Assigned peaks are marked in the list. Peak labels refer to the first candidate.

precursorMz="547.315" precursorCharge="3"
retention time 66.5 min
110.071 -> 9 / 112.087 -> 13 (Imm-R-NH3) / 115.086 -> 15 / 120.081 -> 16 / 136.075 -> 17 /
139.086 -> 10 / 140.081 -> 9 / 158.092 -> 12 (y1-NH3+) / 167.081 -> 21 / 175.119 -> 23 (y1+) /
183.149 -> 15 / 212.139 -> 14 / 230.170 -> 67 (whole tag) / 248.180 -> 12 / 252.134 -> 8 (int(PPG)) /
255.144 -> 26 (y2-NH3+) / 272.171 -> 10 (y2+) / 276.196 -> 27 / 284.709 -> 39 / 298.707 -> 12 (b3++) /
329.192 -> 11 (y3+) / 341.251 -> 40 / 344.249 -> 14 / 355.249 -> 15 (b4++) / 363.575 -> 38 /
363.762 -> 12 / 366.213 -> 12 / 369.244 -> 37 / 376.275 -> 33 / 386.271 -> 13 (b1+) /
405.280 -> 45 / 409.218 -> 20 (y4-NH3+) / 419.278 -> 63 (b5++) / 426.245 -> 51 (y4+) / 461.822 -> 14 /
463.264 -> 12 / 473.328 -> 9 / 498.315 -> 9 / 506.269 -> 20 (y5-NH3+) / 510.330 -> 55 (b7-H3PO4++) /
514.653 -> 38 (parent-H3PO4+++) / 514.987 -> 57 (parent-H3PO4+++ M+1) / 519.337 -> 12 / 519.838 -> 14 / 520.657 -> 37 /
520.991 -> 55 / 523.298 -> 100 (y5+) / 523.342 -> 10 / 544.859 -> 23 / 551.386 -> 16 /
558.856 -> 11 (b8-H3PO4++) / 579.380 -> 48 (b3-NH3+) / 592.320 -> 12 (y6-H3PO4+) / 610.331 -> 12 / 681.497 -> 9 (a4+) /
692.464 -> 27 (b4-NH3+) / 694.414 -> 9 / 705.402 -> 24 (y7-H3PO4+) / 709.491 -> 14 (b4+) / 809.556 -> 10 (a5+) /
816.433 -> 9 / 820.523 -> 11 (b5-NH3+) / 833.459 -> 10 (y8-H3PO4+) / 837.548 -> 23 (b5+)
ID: [TMT6plex]-RPILQLS[Phospho]PPGPR
Certainty: 99%
Runners-up: nothing close
PTMs: a TMT 6/10/11-plex tag on the N-terminus and phosphorylation on S7
Chemical formula: C68[13C]4H124N20[15N]O20P
Calculated mass: 1638.9174 Da
Bond coverage: 9 of 11
From protein: Formin-binding protein 4 (FNBP4, Q8N3X1)

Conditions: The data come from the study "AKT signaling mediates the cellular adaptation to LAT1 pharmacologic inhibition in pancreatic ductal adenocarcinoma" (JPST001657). Biological source: Homo sapiens. Proteolytic enzyme: trypsin. Instrument = Q Exactive.